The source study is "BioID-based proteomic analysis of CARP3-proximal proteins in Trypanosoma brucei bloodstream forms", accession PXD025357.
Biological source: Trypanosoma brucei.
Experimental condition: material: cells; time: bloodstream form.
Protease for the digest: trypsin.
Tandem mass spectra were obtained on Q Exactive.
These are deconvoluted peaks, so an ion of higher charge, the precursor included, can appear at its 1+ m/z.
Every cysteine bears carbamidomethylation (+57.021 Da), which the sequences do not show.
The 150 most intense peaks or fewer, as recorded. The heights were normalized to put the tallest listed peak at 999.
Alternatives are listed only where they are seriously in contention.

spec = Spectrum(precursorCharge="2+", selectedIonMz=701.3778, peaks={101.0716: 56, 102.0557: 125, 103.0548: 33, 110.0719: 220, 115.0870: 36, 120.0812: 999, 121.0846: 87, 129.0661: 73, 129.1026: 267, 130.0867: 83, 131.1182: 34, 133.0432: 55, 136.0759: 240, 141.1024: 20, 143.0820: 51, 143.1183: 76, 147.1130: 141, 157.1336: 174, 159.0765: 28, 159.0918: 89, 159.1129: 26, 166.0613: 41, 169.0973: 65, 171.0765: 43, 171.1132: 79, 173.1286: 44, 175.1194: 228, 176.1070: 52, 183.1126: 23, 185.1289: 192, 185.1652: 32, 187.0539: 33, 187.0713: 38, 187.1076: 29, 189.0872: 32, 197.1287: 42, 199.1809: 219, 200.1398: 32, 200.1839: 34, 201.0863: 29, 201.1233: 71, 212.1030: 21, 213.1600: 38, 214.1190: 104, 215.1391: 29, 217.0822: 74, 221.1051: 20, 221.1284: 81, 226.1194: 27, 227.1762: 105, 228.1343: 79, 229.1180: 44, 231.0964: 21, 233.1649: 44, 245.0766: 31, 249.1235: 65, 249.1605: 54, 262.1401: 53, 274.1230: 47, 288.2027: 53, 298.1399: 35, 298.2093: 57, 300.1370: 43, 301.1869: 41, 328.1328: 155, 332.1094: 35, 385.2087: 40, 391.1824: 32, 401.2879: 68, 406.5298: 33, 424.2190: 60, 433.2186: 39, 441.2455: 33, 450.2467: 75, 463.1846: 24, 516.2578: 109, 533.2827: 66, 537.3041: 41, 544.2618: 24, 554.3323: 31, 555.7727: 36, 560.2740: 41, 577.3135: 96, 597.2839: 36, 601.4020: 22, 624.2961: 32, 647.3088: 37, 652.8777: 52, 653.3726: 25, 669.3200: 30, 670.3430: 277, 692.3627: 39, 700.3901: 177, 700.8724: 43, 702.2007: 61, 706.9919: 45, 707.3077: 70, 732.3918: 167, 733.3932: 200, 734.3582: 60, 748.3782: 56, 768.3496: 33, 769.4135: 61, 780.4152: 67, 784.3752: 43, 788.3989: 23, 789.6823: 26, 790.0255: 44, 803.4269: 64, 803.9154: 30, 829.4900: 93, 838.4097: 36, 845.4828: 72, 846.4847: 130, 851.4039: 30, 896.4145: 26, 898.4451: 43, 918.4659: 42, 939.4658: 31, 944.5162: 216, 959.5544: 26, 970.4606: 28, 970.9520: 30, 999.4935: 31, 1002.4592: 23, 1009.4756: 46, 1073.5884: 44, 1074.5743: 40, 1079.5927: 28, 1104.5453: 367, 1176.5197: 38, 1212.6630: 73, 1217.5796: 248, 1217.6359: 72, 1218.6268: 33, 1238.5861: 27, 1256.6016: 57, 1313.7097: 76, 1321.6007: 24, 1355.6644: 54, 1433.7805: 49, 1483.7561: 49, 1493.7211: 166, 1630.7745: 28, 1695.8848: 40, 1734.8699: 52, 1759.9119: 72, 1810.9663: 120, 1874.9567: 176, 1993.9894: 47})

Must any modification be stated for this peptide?
No, nothing to report.

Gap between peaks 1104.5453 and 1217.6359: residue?
The observed gap, 113.0906, agrees with the residue mass of leucine or isoleucine (L/I), 113.0841.

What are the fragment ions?
y9 1104.5453, y1 175.1194, y8 944.5162, b2 185.1289, a2 157.1336, y7 829.4900, y10 1217.6359, y3 401.2879, b3 298.2093, C(cam) immonium 133.0432, y2 288.2027, y9-NH3++ 544.2618, y5 601.4020

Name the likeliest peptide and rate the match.
ALLCDNNTVLLR, probability 99%

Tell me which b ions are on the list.
b2 and b3.

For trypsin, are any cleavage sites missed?
No.